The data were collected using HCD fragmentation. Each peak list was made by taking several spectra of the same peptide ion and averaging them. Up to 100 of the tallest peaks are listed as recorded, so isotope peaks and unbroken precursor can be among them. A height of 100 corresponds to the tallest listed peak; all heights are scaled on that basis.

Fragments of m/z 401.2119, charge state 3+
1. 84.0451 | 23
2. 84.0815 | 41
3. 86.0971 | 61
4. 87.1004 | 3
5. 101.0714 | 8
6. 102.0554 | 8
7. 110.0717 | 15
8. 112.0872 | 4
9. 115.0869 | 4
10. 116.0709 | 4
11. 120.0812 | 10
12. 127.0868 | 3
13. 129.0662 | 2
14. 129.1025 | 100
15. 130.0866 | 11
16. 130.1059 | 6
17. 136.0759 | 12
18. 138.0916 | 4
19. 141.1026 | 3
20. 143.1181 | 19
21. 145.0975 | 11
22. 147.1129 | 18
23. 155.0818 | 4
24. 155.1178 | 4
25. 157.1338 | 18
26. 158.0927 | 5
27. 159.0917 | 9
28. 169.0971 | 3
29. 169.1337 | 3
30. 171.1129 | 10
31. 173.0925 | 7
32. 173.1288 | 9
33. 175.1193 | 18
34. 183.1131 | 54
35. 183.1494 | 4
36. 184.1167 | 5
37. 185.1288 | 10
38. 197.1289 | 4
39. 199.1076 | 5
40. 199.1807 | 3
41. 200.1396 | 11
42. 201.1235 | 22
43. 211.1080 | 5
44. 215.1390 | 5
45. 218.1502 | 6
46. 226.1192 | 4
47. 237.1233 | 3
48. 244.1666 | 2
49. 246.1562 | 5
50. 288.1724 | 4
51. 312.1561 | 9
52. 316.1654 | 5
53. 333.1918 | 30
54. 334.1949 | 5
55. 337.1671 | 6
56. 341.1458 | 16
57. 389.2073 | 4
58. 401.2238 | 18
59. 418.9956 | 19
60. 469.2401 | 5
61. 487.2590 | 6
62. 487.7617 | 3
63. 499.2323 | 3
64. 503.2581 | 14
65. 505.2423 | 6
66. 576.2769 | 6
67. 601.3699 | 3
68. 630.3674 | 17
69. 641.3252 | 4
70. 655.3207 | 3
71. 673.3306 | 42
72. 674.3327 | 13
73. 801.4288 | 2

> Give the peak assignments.
- y1 +K, 147.1129
- y2 +W, 333.1918
- y4 +GD, 505.2423
- y5 +A, 576.2769
- y6 +P, 673.3306
- y6^2, 337.1671
- y7 +K, 801.4288
- y9^2 +TA, 487.2590
- y1-H2O, 129.1025
- y1-NH3, 130.0866
- y2-NH3, 316.1654
- y6-H2O, 655.3207
- b2-H2O, 211.1080
- b3-H2O, 312.1561
- a1, 102.0554
- a2, 201.1235
- internal-PAG, 226.1192
- internal-PAGD, 341.1458
- Imm-E-H2O, 84.0451
- Imm-K-NH3, 84.0815
- Imm-W, 159.0917
- y1-H2O isotope, 130.1059
- y2 isotope, 334.1949
- y9^2 isotope, 487.7617
- y6 isotope, 674.3327

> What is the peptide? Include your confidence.
EVTAKPAGDWK (prob. 0.99)

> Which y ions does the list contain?
y1, y2, y4, y5, y6, y7 and y9.

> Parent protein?
Thiosulfate sulfurtransferase YnjE (ynjE, P78067), residues 159 to 169.

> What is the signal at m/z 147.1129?
m/z 147.1129 = y1; the last residue (K), charge 1+.